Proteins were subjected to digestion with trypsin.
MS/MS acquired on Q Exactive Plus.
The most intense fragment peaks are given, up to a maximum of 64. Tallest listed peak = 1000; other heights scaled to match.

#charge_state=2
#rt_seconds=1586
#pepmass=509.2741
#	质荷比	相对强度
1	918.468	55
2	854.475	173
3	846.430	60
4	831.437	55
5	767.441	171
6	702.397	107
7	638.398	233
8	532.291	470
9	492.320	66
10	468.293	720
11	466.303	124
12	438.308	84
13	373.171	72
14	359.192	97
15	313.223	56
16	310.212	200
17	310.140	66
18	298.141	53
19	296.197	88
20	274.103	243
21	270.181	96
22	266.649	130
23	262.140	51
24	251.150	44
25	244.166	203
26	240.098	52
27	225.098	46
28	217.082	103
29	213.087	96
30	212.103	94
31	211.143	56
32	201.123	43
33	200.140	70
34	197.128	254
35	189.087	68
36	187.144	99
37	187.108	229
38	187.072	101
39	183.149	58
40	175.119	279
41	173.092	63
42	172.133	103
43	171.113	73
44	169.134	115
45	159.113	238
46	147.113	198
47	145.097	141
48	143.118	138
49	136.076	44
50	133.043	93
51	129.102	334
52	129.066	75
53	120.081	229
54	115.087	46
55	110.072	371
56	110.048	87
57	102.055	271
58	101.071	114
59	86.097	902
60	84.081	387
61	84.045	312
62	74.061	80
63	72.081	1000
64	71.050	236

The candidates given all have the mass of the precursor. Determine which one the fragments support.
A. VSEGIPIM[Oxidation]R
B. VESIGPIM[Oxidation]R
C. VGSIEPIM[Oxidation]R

Answer: A
How many b and y ions match? 8 for A, 5 for B and 4 for C.

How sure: high, 99%
Ion assignments: 175.119 [y(1)], 532.291 [y(4)], 266.649 [y(4)^2], 702.397 [y(6)], 831.437 [y(7)], 918.468 [y(8)], 187.108 [b(2)], 373.171 [b(4)], 468.293 [y(4)-CH4SO], 638.398 [y(6)-CH4SO], 767.441 [y(7)-CH4SO], 854.475 [y(8)-CH4SO], 298.141 [b(3)-H2O], 159.113 [a(2)], 274.103 [int SEG], 72.081 [imm V], 84.045 [imm E-H2O], 86.097 [imm L/I], 102.055 [imm E]